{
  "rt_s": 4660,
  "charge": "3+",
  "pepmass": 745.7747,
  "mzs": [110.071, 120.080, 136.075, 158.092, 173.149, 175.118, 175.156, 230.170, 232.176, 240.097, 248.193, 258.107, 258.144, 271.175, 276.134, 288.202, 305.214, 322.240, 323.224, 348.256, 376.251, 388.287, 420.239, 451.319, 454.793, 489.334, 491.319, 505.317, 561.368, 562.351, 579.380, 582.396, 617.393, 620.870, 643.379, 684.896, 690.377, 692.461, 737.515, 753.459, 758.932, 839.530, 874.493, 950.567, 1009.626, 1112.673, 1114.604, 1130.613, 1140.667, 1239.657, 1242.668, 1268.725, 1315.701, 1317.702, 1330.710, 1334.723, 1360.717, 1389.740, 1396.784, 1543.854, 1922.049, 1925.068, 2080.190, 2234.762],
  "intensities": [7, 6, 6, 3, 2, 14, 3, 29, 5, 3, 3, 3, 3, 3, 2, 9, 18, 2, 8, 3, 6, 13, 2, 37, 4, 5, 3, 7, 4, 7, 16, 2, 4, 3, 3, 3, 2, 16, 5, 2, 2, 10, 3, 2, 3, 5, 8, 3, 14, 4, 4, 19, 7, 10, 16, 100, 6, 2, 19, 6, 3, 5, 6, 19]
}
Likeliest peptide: [TMTpro]-K[TMTpro]GNTMQQFLQK[TMTpro]
Conf.: firm, 99%
PTMs: a TMTpro tag on the N-terminus, a TMTpro tag on K1 and a TMTpro tag on K11; Calculated monoisotopic mass: 2234.3027 Da; Intensity explained: 36%; Bond coverage: 9 of 10; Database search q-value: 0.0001; Protein: Protein FAM50A (Fam50a, Q9WV03); Position in protein: 219-229; Species: Mus musculus
Ion assignments:
* 451.319 = y1 +K[TMTpro]
* 579.380 = y2 +Q
* 692.461 = y3 +L
* 839.530 = y4 +F
* 737.515 = b1 +[TMTpro]-K[TMTpro]
* 454.793 = b3++ +GN
* 1009.626 = b4 +T
* 505.317 = b4++
* 1140.667 = b5 +M
* 1268.725 = b6 +Q
* 1396.784 = b7 +Q
* 1543.854 = b8 +F
* 561.368 = y2-H2O
* 562.351 = y2-NH3
* 950.567 = y5-NH3
* 690.377 = b7-NH3++
* 1112.673 = a5
* 120.080 = immonium F
* 305.214 = intact tag

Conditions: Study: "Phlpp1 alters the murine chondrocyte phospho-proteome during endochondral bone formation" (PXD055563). Taxon: Mus musculus. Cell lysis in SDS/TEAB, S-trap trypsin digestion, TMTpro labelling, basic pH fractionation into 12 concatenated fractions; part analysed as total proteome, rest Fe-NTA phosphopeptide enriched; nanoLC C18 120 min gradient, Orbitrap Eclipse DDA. For digestion, trypsin was used.